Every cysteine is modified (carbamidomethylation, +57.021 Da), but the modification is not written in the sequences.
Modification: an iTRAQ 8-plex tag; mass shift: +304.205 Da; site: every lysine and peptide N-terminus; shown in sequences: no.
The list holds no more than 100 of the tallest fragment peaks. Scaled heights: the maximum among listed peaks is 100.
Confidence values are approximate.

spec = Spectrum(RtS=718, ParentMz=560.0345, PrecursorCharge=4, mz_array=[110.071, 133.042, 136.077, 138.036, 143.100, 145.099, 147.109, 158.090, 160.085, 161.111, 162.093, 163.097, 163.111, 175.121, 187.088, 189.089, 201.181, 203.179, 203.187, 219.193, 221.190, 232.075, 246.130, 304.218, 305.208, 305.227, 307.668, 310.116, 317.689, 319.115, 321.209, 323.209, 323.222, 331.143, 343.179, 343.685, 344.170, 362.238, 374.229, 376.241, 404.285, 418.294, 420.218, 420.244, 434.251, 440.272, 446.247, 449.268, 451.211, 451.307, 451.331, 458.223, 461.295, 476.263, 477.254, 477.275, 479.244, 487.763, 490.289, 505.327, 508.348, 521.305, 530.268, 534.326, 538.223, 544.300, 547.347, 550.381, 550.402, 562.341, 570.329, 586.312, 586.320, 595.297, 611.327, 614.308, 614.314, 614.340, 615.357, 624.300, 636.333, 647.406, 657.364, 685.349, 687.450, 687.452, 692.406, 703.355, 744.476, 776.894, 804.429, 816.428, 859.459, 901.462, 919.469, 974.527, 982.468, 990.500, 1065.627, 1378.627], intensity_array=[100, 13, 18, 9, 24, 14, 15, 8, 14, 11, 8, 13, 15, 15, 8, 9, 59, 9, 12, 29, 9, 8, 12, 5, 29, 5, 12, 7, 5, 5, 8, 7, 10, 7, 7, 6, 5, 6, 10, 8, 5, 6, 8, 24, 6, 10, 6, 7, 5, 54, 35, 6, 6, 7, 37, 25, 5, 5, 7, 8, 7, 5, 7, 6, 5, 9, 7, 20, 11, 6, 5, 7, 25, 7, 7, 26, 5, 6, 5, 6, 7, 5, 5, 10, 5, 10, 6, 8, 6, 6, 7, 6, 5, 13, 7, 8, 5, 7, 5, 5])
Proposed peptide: N[Deamidated]GHAFSACLDDGHVK
Confidence: 99%
Modified residues: deamidation on N1; Chemical formula: C82[13C]14H149N27[15N]2O30S; Backbone bonds with an ion: 13 of 14; Measured neutral mass: 2236.109 Da; Order taken from the database: V14-K15
Assigned peaks: 110.071 = H immonium, 133.042 = C(cam) immonium, 307.668 = b3++, 310.116 = internal DGH, 343.179 = b4++, 420.244 = b1, 449.268 = a2, 477.254 = b2, 479.244 = y6-NH3++, 487.763 = y6++, 544.300 = y7++, 550.381 = y2, 586.320 = a3, 614.314 = b3, 657.364 = a4, 685.349 = b4, 687.450 = y3, 703.355 = y10++, 744.476 = y4, 776.894 = y11++, 901.462 = b6-H2O, 919.469 = b6, 974.527 = y6, 990.500 = b7, 1378.627 = b10

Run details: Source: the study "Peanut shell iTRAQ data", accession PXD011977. The sample derives from Arachis hypogaea. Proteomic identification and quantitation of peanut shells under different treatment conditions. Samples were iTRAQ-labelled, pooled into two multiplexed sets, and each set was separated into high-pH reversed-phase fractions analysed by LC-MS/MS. Experimental condition: run type: fraction series; material: shell; extract: high-pH reversed-phase peptide fraction; itraq channels: mixed treatment conditions. The sample was digested using trypsin. Mass spectrometer used: TripleTOF 5600.